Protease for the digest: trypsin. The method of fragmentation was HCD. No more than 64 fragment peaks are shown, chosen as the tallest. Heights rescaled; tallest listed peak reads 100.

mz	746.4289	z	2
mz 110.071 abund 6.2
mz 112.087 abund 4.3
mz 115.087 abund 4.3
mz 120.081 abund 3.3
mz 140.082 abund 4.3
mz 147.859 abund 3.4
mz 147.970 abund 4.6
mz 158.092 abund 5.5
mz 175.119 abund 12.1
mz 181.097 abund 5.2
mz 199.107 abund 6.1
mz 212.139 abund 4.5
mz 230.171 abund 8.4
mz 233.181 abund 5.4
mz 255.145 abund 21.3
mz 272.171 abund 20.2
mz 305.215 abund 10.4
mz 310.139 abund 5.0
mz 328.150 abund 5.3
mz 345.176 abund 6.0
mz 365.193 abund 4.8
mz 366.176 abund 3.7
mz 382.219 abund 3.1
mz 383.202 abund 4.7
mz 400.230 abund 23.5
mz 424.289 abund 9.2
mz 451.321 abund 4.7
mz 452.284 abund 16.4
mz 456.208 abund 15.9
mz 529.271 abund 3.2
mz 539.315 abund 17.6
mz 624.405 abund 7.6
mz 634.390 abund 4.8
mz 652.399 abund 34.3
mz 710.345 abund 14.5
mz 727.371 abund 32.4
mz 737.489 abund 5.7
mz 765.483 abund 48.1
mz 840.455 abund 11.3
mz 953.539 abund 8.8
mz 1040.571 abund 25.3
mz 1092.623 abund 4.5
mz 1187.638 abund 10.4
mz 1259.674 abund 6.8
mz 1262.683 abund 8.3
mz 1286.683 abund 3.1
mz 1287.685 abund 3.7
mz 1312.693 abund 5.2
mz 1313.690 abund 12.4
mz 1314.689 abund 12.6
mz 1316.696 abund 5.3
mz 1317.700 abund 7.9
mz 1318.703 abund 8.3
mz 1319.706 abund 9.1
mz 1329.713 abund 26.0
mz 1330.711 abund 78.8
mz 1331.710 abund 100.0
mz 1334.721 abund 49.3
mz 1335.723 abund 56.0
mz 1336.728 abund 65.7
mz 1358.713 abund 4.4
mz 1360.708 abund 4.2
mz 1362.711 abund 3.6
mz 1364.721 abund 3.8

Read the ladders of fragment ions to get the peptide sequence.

The precursor's neutral mass is 1490.843 Da, given m/z 746.4289 and charge 2+.

y ions: C-terminus first, starting mass water plus a proton (19.018):
y1 175.119: +156.101 = R
y2 272.171: +97.052 = P
y3 400.230: +128.059 = Q
y4 529.271: +129.041 = E
y6 727.371: +198.100 = possibly P + T (order not shown)
y7 840.455: +113.084 = L/I
y8 953.539: +113.084 = L/I
y9 1040.571: +87.032 = S
Gap from the last y ion to MH+: 451.28 = F with the terminal +304.21

From the N-terminus, the b series, with one proton (1.007) as its origin:
b1 452.284: +451.277 = F with the terminal +304.21
b2 539.315: +87.031 = S
b3 652.399: +113.084 = L/I
b4 765.483: +113.084 = L/I
b ion 1092.623: +327.140 = an unassigned stretch
Delta mass, final b ion to full peptide (MH+ minus water): 381.22 = an unassigned stretch

Together the steps give (tmtpro)-FSLL{198.100}EQPR, with each open stretch written as its mass. L = Leu or Ile.

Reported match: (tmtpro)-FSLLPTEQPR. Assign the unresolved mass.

198.100 Da is PT, whose residues add up to 198.100.
Calculated mass 1490.842 Da; observed 1490.843 Da.

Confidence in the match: 0.99
Fragment matches: 112.087 R-NH3 immonium | 120.081 F immonium | 158.092 y1-NH3 | 175.119 y1 | 255.145 y2-NH3 | 272.171 y2 | 305.215 whole tag | 310.139 int(PTE-H2O) | 328.150 int(PTE) | 382.219 y3-H2O | 383.202 y3-NH3 | 400.230 y3 | 424.289 a1 | 452.284 b1 | 456.208 int(PTEQ) | 529.271 y4 | 539.315 b2 | 624.405 a3 | 634.390 b3-H2O | 652.399 b3 | 710.345 y6-NH3 | 727.371 y6 | 737.489 a4 | 765.483 b4 | 840.455 y7 | 953.539 y8 | 1040.571 y9 | 1092.623 b7